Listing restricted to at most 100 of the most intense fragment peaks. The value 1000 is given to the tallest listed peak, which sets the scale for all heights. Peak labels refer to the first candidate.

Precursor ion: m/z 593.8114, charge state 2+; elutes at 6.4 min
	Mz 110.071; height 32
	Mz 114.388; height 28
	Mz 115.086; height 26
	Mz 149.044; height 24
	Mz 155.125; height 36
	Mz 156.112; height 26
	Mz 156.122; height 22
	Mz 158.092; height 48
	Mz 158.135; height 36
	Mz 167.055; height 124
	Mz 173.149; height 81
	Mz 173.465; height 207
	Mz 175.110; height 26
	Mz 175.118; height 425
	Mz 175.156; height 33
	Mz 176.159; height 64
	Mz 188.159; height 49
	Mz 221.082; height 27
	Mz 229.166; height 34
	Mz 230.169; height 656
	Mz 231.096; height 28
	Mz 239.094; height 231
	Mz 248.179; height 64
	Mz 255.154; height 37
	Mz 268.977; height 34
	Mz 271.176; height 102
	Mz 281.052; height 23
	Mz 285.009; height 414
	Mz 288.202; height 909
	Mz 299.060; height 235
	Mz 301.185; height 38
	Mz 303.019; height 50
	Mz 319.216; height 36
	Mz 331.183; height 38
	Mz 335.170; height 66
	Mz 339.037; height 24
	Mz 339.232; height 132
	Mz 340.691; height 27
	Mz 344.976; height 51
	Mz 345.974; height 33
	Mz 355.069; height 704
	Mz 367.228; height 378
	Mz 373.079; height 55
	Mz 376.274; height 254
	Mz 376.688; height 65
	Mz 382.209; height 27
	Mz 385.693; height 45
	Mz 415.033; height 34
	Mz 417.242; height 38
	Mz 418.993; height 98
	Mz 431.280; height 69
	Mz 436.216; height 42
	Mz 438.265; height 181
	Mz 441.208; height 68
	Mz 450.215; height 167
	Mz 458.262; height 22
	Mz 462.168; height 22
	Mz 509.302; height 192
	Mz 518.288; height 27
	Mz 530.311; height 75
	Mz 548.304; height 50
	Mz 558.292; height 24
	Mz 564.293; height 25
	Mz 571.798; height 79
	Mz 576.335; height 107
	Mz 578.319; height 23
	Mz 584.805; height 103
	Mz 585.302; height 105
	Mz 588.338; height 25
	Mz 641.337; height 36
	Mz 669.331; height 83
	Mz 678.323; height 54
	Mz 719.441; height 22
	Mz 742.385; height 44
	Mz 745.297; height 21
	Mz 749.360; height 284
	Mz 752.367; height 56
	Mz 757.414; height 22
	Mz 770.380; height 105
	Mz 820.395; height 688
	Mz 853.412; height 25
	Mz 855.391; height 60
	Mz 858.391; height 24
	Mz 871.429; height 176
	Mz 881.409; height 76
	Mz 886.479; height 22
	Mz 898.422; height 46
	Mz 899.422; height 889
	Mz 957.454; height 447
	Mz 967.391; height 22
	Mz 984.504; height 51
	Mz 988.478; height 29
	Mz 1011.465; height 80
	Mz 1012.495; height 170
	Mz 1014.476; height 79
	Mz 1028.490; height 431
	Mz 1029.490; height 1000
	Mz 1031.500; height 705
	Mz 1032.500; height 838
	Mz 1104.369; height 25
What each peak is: 175.118 (y1+), 288.202 (y2+), 417.242 (y3+), 518.288 (y4+), 678.323 (y5+), 749.360 (y6+), 820.395 (y7+), 367.228 (b1+), 438.265 (b2+), 509.302 (b3+), 669.331 (b4+), 335.170 (b4++), 770.380 (b5+), 385.693 (b5++), 899.422 (b6+), 450.215 (b6++), 158.092 (y1-NH3+), 271.176 (y2-NH3+), 752.367 (b5-H2O+), 376.688 (b5-H2O++), 881.409 (b6-H2O+), 441.208 (b6-H2O++), 339.232 (a1+), 641.337 (a4+), 742.385 (a5+), 871.429 (a6+), 584.805 (prec-H2O++), 585.302 (prec-NH3++), 110.071 (imm. H), 230.169 (intact tag)
Best match: (tmt)-HAAC(cam)TEIR
How sure: 0.99
Other contenders: none close
Modifications: a TMT 6/10/11-plex tag on the N-terminus and carbamidomethylation on C4; Elemental formula: C46[13C]4H84N15[15N]O15S; Theoretical neutral mass: 1185.6127 Da; Precursor error: -3.8 ppm; Bonds covered: 7 of 7; Protein's organism: Chaetomium thermophilum; Observed mass: 1185.608 Da; Order not shown by the fragments: none

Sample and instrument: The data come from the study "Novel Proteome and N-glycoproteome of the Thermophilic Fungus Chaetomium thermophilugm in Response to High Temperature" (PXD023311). In terms of species, the sample is from Thermochaetoides thermophila. Recorded for this sample: strain: CGMCC 3.17990; material: mycelium; medium: CCM medium; time: 3 days growth; temperature: 30, 50 and 55 °C mixed in one TMT set; fraction: 11. The sample was digested using trypsin. Acquired on Q Exactive Plus with HCD.